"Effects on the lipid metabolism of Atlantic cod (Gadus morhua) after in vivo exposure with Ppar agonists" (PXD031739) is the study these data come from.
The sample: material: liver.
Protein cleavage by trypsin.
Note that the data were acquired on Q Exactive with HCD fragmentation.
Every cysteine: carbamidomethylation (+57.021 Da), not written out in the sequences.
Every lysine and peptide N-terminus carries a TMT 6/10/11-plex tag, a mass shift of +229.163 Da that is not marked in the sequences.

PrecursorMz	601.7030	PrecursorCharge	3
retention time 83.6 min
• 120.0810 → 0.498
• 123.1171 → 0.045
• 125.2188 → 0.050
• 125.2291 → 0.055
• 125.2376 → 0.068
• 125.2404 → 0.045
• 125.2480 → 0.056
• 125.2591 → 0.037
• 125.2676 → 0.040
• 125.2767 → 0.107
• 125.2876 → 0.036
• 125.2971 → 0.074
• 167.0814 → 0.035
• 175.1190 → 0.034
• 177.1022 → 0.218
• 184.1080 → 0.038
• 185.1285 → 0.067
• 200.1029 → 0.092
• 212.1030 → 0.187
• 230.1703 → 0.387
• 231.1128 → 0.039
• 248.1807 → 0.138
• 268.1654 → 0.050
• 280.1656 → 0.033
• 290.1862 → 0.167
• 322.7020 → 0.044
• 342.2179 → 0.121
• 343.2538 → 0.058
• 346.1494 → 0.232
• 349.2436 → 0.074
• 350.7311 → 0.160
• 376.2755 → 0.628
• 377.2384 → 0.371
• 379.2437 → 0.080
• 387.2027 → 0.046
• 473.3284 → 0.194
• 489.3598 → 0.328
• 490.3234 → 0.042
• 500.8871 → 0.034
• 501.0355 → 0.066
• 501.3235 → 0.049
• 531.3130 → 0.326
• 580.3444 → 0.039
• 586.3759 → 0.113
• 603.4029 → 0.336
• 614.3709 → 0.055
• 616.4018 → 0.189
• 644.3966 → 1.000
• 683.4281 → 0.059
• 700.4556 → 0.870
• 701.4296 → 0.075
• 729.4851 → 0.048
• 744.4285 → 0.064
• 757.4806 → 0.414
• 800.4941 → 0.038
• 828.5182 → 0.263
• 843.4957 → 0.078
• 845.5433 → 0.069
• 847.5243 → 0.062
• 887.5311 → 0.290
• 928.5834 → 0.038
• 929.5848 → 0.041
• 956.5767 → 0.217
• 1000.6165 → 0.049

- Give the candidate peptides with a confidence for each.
  FPGILAQFPNIK
Match probability: 0.99
Also possible: none

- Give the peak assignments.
  644.3966	b4
700.4556	y4
376.2755	y1
120.0810	imm(F)
757.4806	b5
230.1703	whole tag
377.2384	b1
603.4029	y3
489.3598	y2
531.3130	b3
828.5182	b6
956.5767	b7
616.4018	a4
212.1030	int. PN
350.7311	y4(2+)
342.2179	y4-NH3(2+)
586.3759	y3-NH3
200.1029	int. AQ
349.2436	a1
185.1285	int. LA
847.5243	y5
683.4281	y4-NH3
268.1654	int. PGI
729.4851	a5
929.5848	a7+i
580.3444	int. PGILAQ
184.1080	int. PN-CO
928.5834	a7

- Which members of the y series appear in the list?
  y1, y2, y3, y4 and y5.